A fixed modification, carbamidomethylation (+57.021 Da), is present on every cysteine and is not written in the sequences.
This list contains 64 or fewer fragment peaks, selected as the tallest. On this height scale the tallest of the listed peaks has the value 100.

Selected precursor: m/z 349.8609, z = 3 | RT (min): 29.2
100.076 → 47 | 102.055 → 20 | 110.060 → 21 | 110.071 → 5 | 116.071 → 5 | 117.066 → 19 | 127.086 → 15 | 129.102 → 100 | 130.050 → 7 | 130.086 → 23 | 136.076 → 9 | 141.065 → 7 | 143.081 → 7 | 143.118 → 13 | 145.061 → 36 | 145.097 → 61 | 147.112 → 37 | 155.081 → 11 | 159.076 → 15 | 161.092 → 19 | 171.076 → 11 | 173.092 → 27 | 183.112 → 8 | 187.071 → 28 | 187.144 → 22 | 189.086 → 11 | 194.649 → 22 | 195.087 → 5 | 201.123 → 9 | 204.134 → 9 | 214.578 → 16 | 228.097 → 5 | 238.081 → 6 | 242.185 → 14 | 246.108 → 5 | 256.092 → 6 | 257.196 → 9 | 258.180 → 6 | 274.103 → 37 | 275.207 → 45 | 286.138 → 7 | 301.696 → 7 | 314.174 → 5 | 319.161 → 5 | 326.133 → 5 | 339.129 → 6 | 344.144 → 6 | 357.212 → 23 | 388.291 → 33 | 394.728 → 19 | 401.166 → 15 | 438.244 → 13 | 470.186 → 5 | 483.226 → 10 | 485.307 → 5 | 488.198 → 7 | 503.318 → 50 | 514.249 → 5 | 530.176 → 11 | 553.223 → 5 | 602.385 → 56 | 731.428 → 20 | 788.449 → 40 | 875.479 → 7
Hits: {"ATSGEVDIKK": "secure"}
Modified residues: none
Precursor error: +0.1 ppm
Bonds covered: 8 of 9
Peak labels:
147.112  y1+
275.207  y2+
388.291  y3+
194.649  y3++
503.318  y4+
602.385  y5+
301.696  y5++
731.428  y6+
788.449  y7+
394.728  y7++
875.479  y8+
438.244  y8++
173.092  b2+
129.102  y1-H2O+
130.086  y1-NH3+
257.196  y2-H2O+
258.180  y2-NH3+
485.307  y4-H2O+
357.212  y6-H2O++
155.081  b2-H2O+
145.097  a2+
117.066  SG-CO internal
145.061  SG internal
159.076  GE-CO internal
161.092  TS-CO internal
171.076  TS-H2O internal
187.071  GE internal
189.086  TS internal
228.097  TSG-H2O internal
242.185  IK internal
246.108  TSG internal
256.092  SGE-H2O internal
274.103  SGE internal
286.138  GEV internal
326.133  EVD-H2O internal
344.144  EVD internal
401.166  GEVD internal
102.055  imm. E

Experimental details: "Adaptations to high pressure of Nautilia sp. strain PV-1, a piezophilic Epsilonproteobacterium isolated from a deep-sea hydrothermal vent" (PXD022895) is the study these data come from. Species sampled: Nautilia sp. PV-1. Sample details: strain: PV-1; material: cells; genome: NZ_CP026530. Protease: trypsin. Instrument for these spectra: Q Exactive HF.